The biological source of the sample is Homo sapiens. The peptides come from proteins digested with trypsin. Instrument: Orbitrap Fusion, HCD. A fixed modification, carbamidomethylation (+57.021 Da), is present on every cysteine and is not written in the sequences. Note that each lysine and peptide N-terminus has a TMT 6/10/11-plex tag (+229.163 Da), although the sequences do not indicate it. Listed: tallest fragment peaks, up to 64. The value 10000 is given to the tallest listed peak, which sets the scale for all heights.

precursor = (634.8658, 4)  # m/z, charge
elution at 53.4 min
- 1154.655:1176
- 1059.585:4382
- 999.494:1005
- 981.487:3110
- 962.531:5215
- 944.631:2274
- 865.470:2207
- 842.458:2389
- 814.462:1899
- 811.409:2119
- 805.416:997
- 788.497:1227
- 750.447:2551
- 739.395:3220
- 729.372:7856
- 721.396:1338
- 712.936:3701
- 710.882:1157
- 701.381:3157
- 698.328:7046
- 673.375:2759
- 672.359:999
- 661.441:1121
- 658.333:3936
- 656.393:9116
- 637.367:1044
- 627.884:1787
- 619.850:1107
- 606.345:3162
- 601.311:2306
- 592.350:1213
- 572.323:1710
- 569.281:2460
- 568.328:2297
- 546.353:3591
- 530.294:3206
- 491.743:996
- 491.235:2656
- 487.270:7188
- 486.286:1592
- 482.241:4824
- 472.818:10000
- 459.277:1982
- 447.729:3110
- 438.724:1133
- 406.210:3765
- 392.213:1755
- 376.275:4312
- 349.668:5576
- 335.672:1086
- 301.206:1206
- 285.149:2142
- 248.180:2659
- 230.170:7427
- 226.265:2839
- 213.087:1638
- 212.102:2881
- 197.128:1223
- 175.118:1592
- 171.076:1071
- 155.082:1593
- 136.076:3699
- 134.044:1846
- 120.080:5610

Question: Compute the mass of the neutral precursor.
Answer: Applying (m/z − 1.00728) × 4 yields 2535.434 Da.

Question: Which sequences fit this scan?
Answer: HSDELTSLLGYFPNKK
Conf.: confident, 99%

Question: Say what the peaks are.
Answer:
y1	376.275
y4	944.631
y4++	472.818
y5++	546.353
y6++	627.884
y7++	656.393
y8++	712.936
b3	569.281
b3++	285.149
b4	698.328
b4++	349.668
b5	811.409
b5++	406.210
b7	999.494
b6-H2O++	447.729
b7-H2O	981.487
immonium F	120.080
immonium Y	136.076
tag ion	230.170

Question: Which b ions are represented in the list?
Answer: b3, b4, b5 and b7.